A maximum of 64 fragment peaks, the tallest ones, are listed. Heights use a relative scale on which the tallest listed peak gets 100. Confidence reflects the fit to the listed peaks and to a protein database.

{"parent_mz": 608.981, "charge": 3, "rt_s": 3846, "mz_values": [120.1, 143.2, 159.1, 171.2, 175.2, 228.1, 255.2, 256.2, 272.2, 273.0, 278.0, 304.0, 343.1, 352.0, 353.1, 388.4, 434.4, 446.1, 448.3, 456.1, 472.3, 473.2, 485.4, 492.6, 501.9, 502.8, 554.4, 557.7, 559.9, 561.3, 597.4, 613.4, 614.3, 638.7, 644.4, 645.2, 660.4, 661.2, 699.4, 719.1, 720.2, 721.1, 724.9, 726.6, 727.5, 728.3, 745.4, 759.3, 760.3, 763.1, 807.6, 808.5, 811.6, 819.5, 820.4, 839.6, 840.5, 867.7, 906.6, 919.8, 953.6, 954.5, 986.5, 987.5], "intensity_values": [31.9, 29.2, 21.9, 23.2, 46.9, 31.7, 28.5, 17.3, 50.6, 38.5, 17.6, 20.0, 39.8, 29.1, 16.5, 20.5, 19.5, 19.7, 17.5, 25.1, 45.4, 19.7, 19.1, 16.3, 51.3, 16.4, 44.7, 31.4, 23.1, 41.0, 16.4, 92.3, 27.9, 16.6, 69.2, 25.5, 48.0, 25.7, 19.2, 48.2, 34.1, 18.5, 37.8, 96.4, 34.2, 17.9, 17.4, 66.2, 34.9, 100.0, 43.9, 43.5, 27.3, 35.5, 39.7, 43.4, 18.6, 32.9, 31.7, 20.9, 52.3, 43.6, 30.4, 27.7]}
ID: RVPMEILGGLDGDEPAR (secure, 99%)
Chemical formula: C77H129N23O26S; Share of listed intensity explained: 35%; Bonds covered: 9 of 16; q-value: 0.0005; Protein match: Uncharacterized protein (BK022_07870, A0A1S1P7I6); Organism: Methylorubrum extorquens; Precursor neutral mass: 1823.921 Da; Order not shown by the fragments: R1-E5, G12-D13, P15-A16
Ion assignments: y1 175.2, a2 or y2-H2O 228.1, y3 343.1, y4 472.3, y4 13C 473.2, b5 613.4, b5 13C 614.3, y6 644.4, b6 726.6, b6 13C 727.5, y7 759.3, y7 13C 760.3, a7 811.6, b7 839.6, b7 13C 840.5, b9 953.6, y10 986.5

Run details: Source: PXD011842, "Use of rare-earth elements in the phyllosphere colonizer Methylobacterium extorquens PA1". The specimen is from Methylorubrum extorquens PA1. Conditions of this sample: strain: PA1; material: bacterial cells. Enzyme: trypsin. Recorded with HCD fragmentation (instrument: Orbitrap Fusion). Fragment m/z values are accurate only to about 0.5.